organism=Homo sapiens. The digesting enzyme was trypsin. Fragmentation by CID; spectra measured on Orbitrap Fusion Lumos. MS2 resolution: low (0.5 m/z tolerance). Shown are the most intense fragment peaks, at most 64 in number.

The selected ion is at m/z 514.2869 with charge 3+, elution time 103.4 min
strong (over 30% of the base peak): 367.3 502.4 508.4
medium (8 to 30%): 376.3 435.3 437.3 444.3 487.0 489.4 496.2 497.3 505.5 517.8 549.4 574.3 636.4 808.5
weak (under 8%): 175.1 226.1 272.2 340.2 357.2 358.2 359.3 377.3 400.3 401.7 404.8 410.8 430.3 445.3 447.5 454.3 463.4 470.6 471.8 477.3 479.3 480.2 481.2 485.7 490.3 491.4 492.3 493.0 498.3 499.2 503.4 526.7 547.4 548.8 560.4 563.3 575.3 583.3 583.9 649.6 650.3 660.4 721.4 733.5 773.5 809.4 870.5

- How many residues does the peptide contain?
  The peptide has 10 residues.

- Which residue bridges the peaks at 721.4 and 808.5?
  A difference of 87.1 is observed; it matches serine (S), residue mass 87.0.

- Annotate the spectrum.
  {"376.3": "y1 +K[+229.1629]", "489.4": "y2 +L", "636.4": "y3 +M[+15.9949]", "733.5": "y4 +P", "367.3": "y4^2+", "410.8": "y5^2+ +S", "650.3": "b4", "721.4": "b5 +A", "808.5": "b6 +S", "404.8": "b6^2+", "526.7": "b8^2+ +PM[+15.9949]", "583.3": "b9^2+ +L", "437.3": "y6-H2O^2+", "444.3": "b7-H2O^2+", "517.8": "b8-H2O^2+", "574.3": "b9-H2O^2+", "508.4": "prec-H2O^3+", "377.3": "y1 isotope", "490.3": "y2 isotope", "809.4": "b6 isotope"}

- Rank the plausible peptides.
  {"[+229.1629]-GEFSASPM[+15.9949]LK[+229.1629]": "firm"}

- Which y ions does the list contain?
  y1, y2, y3, y4 and y5.

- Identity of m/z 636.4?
  The signal at m/z 636.4 is annotated y3: the last 3 residues (MLK), charge 1+.

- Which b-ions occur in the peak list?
  b4, b5, b6, b8 and b9.